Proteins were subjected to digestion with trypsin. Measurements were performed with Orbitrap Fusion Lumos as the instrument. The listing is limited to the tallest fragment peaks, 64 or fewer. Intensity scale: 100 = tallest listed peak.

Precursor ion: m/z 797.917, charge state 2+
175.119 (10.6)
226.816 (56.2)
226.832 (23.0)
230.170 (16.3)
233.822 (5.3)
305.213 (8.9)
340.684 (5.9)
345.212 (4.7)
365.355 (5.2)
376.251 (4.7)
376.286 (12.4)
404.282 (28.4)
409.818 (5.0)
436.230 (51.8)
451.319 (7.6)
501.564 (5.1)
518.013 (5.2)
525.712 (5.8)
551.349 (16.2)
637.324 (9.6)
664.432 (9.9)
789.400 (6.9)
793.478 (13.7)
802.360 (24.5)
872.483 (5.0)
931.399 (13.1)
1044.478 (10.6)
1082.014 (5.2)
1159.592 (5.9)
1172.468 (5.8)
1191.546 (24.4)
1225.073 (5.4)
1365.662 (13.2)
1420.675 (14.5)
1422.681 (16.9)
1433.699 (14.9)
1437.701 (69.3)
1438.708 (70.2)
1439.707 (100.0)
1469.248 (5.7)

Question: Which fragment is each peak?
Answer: {"175.12": "y1", "436.23": "y3", "802.36": "y6", "931.40": "y7", "1044.48": "y8", "1191.55": "y9", "404.28": "b1", "551.35": "b2", "664.43": "b3", "793.48": "b4", "1159.59": "b7", "637.32": "b8++", "376.29": "a1", "789.40": "parent-NH3++", "305.21": "whole tag"}

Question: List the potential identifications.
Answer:
- (tmtpro)-VFIEHNDNFR: confident, 99%

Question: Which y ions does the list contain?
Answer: y1, y3, y6, y7, y8 and y9.

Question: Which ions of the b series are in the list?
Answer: b1, b2, b3, b4, b7 and b8.

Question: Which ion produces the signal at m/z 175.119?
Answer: You are looking at y1 at m/z 175.119, which corresponds to the last residue (R), charge 1+.